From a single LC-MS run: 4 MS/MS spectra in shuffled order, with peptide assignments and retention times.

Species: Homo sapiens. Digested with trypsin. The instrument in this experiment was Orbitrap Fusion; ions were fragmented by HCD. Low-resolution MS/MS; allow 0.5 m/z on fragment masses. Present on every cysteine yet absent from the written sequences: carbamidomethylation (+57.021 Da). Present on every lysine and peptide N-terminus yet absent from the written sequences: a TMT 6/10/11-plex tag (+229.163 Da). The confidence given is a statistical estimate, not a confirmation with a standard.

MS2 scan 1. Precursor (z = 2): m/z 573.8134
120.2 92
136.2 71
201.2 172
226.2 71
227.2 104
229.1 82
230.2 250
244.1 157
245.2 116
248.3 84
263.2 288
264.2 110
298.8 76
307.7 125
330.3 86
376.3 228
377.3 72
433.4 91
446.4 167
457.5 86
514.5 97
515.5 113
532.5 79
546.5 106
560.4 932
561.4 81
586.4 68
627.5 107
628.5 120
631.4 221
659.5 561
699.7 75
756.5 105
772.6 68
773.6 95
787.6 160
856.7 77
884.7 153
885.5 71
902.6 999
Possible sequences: {"SENVQDLL": "98%"}
Labelled peaks: 227.2 -> y2-H2O, 446.4 -> b2, 532.5 -> a3, 560.4 -> b3, 561.4 -> b3 13C, 631.4 -> a4, 659.5 -> b4, 787.6 -> b5, 902.6 -> b6
Retention time: 73.6 min

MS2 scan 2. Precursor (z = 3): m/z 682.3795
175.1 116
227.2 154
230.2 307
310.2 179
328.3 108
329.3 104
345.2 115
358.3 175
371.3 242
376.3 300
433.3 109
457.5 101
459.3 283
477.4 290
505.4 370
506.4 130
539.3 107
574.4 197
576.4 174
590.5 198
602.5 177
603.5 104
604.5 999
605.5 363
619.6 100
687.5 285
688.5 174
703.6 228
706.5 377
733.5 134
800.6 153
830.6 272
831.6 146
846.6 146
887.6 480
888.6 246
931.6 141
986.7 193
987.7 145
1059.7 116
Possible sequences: {"QFVPETQVSLLDNGLR": "99%"}
Labelled peaks: 175.1 -> y1, 230.2 -> y4²⁺, 328.3 -> y3-NH3, 345.2 -> y3, 358.3 -> b1, 459.3 -> y4, 477.4 -> a2, 505.4 -> b2, 506.4 -> b2 13C, 574.4 -> y5, 576.4 -> a3, 604.5 -> b3, 605.5 -> b3 13C, 687.5 -> y6, 800.6 -> y7, 830.6 -> b5, 831.6 -> b5 13C, 887.6 -> y8, 888.6 -> y8 13C, 931.6 -> b6, 986.7 -> y9, 987.7 -> y9 13C, 1059.7 -> b7
Retention time: 95.3 min

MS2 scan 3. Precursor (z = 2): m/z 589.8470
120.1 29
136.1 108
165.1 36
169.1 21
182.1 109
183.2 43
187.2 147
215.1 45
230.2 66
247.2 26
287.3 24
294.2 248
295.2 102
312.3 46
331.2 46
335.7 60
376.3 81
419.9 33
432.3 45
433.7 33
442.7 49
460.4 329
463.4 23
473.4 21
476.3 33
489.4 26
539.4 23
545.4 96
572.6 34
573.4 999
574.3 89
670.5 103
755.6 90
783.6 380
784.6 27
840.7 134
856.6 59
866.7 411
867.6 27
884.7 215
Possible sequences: {"TELPLTLY": "99%"}
Labelled peaks: 136.1 -> imm Y, 182.1 -> y1, 331.2 -> b1, 432.3 -> a2, 460.4 -> b2, 545.4 -> a3, 573.4 -> b3, 574.3 -> b3 13C, 670.5 -> b4, 755.6 -> a5, 783.6 -> b5, 784.6 -> b5 13C, 856.6 -> a6, 866.7 -> b6-H2O, 884.7 -> b6
Retention time: 108.2 min

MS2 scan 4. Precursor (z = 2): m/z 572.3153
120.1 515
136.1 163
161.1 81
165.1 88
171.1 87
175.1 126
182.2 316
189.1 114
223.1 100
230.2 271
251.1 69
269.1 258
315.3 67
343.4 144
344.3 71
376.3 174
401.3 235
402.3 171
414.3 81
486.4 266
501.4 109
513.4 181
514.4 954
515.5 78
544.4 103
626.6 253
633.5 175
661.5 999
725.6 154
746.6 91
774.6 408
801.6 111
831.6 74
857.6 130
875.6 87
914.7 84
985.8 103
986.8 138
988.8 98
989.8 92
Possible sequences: {"GNIFLTSY": "99%"}
Labelled peaks: 120.1 -> imm F, 136.1 -> imm Y, 182.2 -> y1, 251.1 -> y2-H2O, 269.1 -> y2, 401.3 -> b2, 486.4 -> a3, 514.4 -> b3, 515.5 -> b3 13C, 633.5 -> a4, 661.5 -> b4, 746.6 -> a5, 774.6 -> b5, 857.6 -> y7 or b6-H2O, 875.6 -> b6
Retention time: 92.2 min